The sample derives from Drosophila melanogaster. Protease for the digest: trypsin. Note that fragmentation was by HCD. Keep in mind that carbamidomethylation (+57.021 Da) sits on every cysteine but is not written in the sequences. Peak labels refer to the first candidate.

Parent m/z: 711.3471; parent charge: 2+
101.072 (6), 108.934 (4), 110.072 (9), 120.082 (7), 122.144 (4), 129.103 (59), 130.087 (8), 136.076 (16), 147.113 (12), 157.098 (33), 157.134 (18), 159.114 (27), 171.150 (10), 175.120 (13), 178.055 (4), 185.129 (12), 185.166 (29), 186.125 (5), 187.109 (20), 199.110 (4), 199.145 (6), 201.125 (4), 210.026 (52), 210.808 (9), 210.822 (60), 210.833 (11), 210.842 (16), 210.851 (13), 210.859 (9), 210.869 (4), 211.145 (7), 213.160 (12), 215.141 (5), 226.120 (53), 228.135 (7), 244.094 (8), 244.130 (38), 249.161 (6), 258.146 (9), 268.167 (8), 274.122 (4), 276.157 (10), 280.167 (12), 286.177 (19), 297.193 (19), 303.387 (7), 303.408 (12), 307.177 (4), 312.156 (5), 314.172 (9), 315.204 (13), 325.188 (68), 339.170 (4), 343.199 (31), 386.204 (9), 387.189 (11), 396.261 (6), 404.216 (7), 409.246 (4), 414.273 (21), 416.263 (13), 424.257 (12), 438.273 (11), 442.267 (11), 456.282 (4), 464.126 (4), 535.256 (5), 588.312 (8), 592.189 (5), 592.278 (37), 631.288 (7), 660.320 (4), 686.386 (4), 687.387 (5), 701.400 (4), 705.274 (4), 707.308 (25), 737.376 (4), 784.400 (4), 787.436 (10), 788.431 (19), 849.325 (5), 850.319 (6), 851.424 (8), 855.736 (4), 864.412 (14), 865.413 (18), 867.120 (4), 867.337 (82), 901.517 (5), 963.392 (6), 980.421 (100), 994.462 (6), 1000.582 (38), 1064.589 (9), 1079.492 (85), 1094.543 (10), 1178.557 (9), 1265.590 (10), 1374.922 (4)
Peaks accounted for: 147.113 -> y1 | 276.157 -> y2 | 404.216 -> y3 | 535.256 -> y4 | 592.278 -> y5 | 707.308 -> y6 | 867.337 -> y7 | 980.421 -> y8 | 1079.492 -> y9 | 1178.557 -> y10 | 1265.590 -> y11 | 157.098 -> b2 | 244.130 -> b3 | 343.199 -> b4 | 442.267 -> b5 | 130.087 -> y1-NH3 | 258.146 -> y2-H2O | 386.204 -> y3-H2O | 387.189 -> y3-NH3 | 849.325 -> y7-H2O | 963.392 -> y8-NH3 | 226.120 -> b3-H2O | 325.188 -> b4-H2O | 424.257 -> b5-H2O | 129.103 -> a2 | 315.204 -> a4 | 414.273 -> a5 | 159.114 -> VS-CO internal | 171.150 -> VV-CO internal | 185.166 -> VI-CO internal | 187.109 -> VS internal | 199.145 -> VV internal | 213.160 -> VI internal | 268.167 -> VSV-H2O internal | 274.122 -> IC internal | 286.177 -> VSV internal | 464.126 -> CN(+0.98)GM internal | 101.072 -> immonium Q
Matches:
* GVSVVICN(+0.98)GMQEK [99%]
PTMs: deamidation on N8
Precursor error: +7.5 ppm
Share of listed intensity explained: 60%
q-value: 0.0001
From protein: Delta-1-pyrroline-5-carboxylate synthase (P5CS, Q9VNW6)
Protein positions: 309-321
Precursor neutral mass: 1420.680 Da
Order taken from the database: G1-V2